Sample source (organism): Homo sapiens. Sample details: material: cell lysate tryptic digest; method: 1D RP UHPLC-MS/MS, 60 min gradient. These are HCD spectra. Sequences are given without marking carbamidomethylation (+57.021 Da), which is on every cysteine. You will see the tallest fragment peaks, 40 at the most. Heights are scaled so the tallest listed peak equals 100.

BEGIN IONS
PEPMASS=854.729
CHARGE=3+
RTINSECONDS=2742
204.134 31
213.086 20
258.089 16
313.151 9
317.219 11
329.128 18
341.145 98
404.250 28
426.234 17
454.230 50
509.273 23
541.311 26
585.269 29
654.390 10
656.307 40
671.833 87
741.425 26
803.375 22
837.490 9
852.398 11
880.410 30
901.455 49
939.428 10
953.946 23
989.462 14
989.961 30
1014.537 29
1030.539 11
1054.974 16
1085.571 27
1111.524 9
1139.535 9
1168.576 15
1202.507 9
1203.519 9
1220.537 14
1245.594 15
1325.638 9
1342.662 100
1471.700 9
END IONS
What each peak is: 204.134 is y2, 317.219 is y3, 404.250 is y4, 541.311 is y5, 654.390 is y6, 741.425 is y7, 901.455 is y8, 1014.537 is y9, 1085.571 is y10, 1342.662 is y12, 671.833 is y12++, 1471.700 is y13, 880.410 is y17++, 953.946 is y18++, 989.462 is y19++, 1054.974 is y20++, 1111.524 is y21++, 213.086 is b2, 341.145 is b3, 454.230 is b4, 585.269 is b5, 656.307 is b6, 803.375 is b7, 1325.638 is y12-NH3, 1202.507 is b12-H2O, 313.151 is a3, 426.234 is a4, 258.089 is PC internal, 329.128 is PCA internal, 989.961 is y19++ M+1, 1203.519 is b12-H2O M+1
Proposed peptide: PDQLMAFGGSSEPCALCSLHSIGK
Confidence: firm, 99%
Elemental formula: C108H172N30O36S3 | Calculated monoisotopic mass: 2561.1713 Da | Explained intensity: 88% | Bond coverage: 17 of 23 | Protein match: Macrophage migration inhibitory factor (MIF, P14174) | Species: Homo sapiens